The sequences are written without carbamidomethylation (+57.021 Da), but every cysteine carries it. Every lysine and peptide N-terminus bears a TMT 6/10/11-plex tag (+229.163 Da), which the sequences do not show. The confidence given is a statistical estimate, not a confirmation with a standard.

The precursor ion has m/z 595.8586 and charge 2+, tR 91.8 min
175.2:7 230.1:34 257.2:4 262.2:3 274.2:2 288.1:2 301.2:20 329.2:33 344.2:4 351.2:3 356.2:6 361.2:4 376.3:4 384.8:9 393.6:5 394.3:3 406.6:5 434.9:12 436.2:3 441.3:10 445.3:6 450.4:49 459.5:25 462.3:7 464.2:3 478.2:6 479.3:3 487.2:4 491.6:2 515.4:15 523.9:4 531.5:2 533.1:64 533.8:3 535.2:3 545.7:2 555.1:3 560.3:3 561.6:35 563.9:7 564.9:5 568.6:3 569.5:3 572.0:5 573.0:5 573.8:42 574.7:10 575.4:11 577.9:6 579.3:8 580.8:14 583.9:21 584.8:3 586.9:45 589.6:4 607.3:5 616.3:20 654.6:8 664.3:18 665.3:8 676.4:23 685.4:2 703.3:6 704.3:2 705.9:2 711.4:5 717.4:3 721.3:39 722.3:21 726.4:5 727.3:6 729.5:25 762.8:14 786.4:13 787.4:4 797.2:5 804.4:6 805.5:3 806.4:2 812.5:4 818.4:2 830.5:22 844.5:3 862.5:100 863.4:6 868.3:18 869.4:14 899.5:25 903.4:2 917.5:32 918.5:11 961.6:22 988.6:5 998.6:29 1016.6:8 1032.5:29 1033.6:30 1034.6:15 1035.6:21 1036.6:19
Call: VWTITSVR
How sure: 99%
Competing matches: none in contention
PTMs: only the fixed ones; Formula: C52[13C]4H92N13[15N]O14; Monoisotopic mass: 1189.7022 Da; Error: +0.4 ppm; Source protein: Isoform Beta of Nucleolar and coiled-body phosphoprotein 1 (NOLC1, Q14978-2); Position in protein: 242-249; Neutral mass: 1189.703 Da
Interpreted peaks:
y1: 175.2
y2-NH3: 257.2
y2: 274.2
a1: 301.2
b1: 329.2
y3-NH3: 344.2
y3: 361.2
y4-NH3: 445.3
y4: 462.3
b2: 515.4
y5: 575.4
prec-H2O++: 586.9
b3: 616.3
y6: 676.4
b4-H2O: 711.4
b4: 729.5
b5-H2O: 812.5
b5: 830.5
y7-H2O: 844.5
y7: 862.5
y7 isotope: 863.4
b6-H2O: 899.5
b6: 917.5
b6 isotope: 918.5
a7: 988.6
b7-H2O: 998.6
b7: 1016.6

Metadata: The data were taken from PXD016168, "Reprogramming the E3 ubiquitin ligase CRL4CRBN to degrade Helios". The sample comes from Homo sapiens. Conditions of this sample: run type: fraction series; strain: Jurkat; material: cells; health: T-cell acute lymphoblastic leukemia cell line; time: 4 hours; tmt channels: vehicle (DMSO) x3, ALV1 1 µM, ALV2 1 µM; fraction: 4. Protein digestion was performed with trypsin. Tandem mass spectra were obtained on Orbitrap Fusion Lumos by means of CID fragmentation. Fragment m/z values are accurate only to about 0.5.